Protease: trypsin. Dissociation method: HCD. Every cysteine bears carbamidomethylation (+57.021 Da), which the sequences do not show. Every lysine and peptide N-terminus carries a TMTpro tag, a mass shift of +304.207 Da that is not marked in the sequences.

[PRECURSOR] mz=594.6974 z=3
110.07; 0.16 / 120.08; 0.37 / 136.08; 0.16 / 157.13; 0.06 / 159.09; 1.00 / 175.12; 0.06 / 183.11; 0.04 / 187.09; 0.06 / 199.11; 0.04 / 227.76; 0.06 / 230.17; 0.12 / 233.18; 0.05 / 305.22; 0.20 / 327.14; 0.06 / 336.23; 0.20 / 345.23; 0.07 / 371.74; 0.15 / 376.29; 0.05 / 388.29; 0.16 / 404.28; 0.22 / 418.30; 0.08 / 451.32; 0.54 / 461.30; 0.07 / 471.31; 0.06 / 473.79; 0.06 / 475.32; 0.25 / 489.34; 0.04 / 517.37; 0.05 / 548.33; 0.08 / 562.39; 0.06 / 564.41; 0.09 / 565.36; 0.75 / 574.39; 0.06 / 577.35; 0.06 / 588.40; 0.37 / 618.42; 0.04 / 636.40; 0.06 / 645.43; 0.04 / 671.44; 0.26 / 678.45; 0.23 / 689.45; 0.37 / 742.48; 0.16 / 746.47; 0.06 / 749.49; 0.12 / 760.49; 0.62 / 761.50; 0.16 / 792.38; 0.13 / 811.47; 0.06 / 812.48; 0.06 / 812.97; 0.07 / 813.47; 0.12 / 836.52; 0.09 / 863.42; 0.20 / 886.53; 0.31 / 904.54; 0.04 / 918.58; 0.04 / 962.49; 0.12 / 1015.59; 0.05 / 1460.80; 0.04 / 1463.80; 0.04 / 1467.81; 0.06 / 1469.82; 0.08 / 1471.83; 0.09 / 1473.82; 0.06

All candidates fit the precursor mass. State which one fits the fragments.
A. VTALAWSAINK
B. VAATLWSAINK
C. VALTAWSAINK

Choice C (VALTAWSAINK). Tally of matched b and y ions: 8 for A, 8 for B and 10 for C.

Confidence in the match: 0.99
Annotated peaks: 451.32 = y1 | 565.36 = y2 | 678.45 = y3 | 749.49 = y4 | 836.52 = y5 | 404.28 = b1 | 475.32 = b2 | 588.40 = b3 | 689.45 = b4 | 760.49 = b5 | 548.33 = y2-NH3 | 671.44 = b4-H2O | 742.48 = b5-H2O | 1015.59 = b7-H2O | 376.29 = a1 | 159.09 = imm W | 305.22 = whole tag